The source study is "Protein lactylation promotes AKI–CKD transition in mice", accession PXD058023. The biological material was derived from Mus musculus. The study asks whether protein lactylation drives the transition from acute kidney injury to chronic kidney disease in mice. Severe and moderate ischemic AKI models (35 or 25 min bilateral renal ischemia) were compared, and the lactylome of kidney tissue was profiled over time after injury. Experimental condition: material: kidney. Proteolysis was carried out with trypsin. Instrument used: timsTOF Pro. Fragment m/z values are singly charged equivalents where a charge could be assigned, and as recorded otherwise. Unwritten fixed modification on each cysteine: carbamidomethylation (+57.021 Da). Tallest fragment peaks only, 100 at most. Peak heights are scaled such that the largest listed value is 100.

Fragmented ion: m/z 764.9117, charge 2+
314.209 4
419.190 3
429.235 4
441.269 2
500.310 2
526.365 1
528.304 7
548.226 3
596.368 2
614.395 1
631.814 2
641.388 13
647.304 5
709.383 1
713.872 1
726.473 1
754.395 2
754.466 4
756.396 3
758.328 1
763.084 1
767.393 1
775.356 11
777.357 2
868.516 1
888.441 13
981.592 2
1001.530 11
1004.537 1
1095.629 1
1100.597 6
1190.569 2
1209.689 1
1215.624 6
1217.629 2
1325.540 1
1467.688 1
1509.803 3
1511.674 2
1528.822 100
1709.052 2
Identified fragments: y3+ +DER = 419.190, y4+ +E = 548.226, y5+ +V = 647.304, y6+ +Q = 775.356, y7+ +L = 888.441, y8+ +L = 1001.530, y9+ +V = 1100.597, y10+ +D = 1215.624, b2+ +LK[+72.0211] = 314.209, b3+ +D = 429.235, b4+ +V = 528.304, b5+ +L = 641.388, b6+ +L = 754.466, b8+ +QV = 981.592, y6-NH3+ = 758.328, a4+ = 500.310, a6+ = 726.473, parent-NH3++ = 756.396, parent+ = 1528.822, int. DVLL = 441.269
Peptide candidates:
1) LK[+72.0211]DVLLQVEDER [moderate, 75%]